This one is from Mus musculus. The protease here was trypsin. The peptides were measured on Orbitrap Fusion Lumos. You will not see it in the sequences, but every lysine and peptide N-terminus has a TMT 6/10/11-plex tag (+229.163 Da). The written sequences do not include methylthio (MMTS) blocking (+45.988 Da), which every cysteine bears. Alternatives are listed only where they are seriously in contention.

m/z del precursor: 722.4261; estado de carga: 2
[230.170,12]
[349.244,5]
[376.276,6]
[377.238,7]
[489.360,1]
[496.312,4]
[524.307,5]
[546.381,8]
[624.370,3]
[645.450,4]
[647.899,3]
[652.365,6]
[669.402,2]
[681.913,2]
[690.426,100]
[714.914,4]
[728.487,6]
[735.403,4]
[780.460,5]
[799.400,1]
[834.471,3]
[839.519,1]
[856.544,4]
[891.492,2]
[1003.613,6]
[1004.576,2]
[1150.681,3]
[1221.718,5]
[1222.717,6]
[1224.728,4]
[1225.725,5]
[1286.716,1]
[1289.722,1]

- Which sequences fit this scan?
  FFQM[Oxidation]VGLK - secure, 99%

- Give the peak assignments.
  precursor-CH4SO++ = 690.426, whole tag = 230.170, y3+ = 546.381, b1+ = 377.238, b3+ = 652.365, y1+ = 376.276, y7-CH4SO+ = 1003.613, y5-CH4SO+ = 728.487, b2+ = 524.307, a1+ = 349.244, y4+ = 645.450, a2+ = 496.312, b4-CH4SO+ = 735.403, y6-CH4SO+ = 856.544, b5-CH4SO+ = 834.471, a3+ = 624.370, b6-CH4SO+ = 891.492, b7-CH4SO+ = 1004.576, y2+ = 489.360, b4+ = 799.400

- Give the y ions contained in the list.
  y1, y2, y3 and y4.